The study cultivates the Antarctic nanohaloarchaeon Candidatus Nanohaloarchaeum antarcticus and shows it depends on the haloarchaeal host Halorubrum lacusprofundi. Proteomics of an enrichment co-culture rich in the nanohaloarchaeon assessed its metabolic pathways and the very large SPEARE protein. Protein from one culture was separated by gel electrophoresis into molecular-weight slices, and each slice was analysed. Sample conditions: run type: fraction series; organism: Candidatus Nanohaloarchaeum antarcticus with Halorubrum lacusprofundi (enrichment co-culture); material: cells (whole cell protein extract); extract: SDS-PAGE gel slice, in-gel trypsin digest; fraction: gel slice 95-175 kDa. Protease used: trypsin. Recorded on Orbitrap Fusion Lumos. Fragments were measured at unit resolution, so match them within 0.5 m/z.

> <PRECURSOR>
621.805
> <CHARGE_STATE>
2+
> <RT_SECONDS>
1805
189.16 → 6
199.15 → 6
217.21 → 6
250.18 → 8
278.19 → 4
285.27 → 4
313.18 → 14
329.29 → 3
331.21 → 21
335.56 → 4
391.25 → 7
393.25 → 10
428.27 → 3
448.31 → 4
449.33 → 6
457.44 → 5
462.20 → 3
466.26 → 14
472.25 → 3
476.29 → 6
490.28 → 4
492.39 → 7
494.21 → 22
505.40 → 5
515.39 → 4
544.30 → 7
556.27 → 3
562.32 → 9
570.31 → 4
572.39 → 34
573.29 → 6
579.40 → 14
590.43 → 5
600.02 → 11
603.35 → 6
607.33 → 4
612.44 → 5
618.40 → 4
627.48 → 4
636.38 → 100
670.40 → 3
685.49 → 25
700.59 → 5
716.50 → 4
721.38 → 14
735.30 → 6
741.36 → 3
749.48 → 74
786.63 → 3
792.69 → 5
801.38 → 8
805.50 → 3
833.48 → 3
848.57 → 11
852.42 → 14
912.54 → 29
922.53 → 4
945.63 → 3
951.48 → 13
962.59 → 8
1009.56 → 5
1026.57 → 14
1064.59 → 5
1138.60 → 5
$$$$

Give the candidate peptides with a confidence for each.
DTNYLGSVM(+15.99)VK (confidence 0.99)

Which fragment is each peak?
393.25 y_3 +M(+15.99)VK
492.39 y_4 +V
579.40 y_5 +S
636.38 y_6 +G
749.48 y_7 +L
912.54 y_8 +Y
1026.57 y_9 +N
217.21 b_2 +DT
331.21 b_3 +N
494.21 b_4 +Y
607.33 b_5 +L
562.32 y_5-NH3
618.40 y_6-H2O
1009.56 y_9-NH3
199.15 b_2-H2O
313.18 b_3-H2O
476.29 b_4-H2O
833.48 b_8-NH3
189.16 a_2
466.26 a_4

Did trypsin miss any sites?
The peptide contains none.

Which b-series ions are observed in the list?
b2, b3, b4 and b5.